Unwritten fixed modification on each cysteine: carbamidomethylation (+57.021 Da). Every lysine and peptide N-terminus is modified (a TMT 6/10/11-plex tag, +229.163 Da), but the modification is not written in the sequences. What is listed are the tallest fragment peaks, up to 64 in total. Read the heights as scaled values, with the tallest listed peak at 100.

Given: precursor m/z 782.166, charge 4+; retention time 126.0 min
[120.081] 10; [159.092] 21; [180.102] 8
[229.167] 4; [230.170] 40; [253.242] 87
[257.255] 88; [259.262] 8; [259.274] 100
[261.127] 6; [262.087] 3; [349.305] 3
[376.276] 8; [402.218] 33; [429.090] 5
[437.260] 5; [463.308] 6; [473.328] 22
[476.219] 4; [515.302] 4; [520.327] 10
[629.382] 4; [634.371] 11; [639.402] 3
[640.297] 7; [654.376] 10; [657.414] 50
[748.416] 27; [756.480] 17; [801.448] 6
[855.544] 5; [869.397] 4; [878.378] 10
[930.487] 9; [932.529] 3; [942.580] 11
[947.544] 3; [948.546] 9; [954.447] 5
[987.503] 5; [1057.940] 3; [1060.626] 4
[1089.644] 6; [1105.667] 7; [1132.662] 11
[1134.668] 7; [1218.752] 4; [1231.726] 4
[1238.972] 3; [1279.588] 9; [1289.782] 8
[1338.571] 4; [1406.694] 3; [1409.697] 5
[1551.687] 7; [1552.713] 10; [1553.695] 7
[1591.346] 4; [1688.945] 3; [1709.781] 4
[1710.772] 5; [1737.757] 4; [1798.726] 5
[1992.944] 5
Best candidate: GDIRFEGCDASGGWVAIKNNGSK
Estimated confidence: almost certain
Other candidates: none found
Mods: only the fixed ones | Molecular formula: C127[13C]12H220N35[15N]3O41S | Calculated monoisotopic mass: 3124.6333 Da | Matched intensity: 33% | Bond coverage: 13 of 22 | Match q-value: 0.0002 | Species: Mytilus galloprovincialis
Peaks accounted for: cleaved tag = 230.170, b2 = 402.218, y5 = 748.416, imm W = 159.092, y4 = 634.371, y3 = 520.327, imm F = 120.081, b4-NH3 = 654.376, b9 = 1279.588, b6-NH3 = 930.487, y1 = 376.276, y8 = 1289.782, y6 = 1105.667, b9 2+ = 640.297, b13 = 1551.687, y2 = 463.308, b5-NH3 = 801.448, b16 2+ = 954.447, a14 13C = 1710.772, b7-NH3 = 987.503, a14 = 1709.781, b3 = 515.302, b14 2+ = 869.397, y7 = 1218.752, b14 = 1737.757

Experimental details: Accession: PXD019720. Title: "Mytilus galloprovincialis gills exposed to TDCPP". Sample from Mytilus galloprovincialis. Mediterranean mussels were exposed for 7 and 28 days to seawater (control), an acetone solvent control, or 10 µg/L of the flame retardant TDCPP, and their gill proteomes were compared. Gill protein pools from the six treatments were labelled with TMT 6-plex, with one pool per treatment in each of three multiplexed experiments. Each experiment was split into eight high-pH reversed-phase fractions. Conditions of this sample: run type: fraction series; material: gills; mixed conditions: control, solvent control (acetone) and TDCPP 10 µg/L at 7 and 28 days; extract: high pH reversed-phase peptide fraction; fraction: fraction 7. Digestion protease: trypsin. Instrument: LTQ Orbitrap Elite.